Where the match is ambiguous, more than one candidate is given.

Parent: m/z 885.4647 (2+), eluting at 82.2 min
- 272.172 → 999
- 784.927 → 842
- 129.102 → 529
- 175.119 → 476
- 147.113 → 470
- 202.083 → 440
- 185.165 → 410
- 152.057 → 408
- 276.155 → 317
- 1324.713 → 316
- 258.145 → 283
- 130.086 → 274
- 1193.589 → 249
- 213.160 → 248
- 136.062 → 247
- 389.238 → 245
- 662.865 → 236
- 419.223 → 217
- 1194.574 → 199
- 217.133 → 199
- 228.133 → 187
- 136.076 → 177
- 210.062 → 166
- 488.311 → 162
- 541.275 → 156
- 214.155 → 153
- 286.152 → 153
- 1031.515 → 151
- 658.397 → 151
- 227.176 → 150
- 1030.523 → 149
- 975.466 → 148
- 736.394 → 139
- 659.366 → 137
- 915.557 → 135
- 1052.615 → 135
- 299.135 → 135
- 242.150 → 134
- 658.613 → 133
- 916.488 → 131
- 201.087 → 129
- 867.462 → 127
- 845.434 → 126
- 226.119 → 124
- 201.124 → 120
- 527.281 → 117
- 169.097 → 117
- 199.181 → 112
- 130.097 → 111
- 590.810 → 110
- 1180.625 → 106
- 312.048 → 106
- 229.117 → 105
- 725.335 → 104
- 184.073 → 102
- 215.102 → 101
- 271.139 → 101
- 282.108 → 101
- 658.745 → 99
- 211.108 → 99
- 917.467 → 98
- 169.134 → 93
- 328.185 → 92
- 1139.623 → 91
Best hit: SNPFGGASHAK(cm)GIVLEK
Confidence: moderate, 70%
What each peak is:
129.102 y1-H2O+
130.086 y1-NH3+
147.113 y1+
184.073 b2-H2O+
202.083 b2+
258.145 y2-H2O+
271.139 a3+
276.155 y2+
282.108 b3-NH3+
299.135 b3+
389.238 y3+
488.311 y4+
662.865 y13++
736.394 y14++
784.927 y15++
915.557 y8+
1052.615 y9+
1139.623 y10+
1324.713 y13+

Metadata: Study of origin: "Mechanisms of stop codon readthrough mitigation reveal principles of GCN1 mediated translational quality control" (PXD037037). The study covers Caenorhabditis elegans and Homo sapiens. For digestion, trypsin was used. Acquisition details: instrument Q Exactive HF, fragmentation HCD.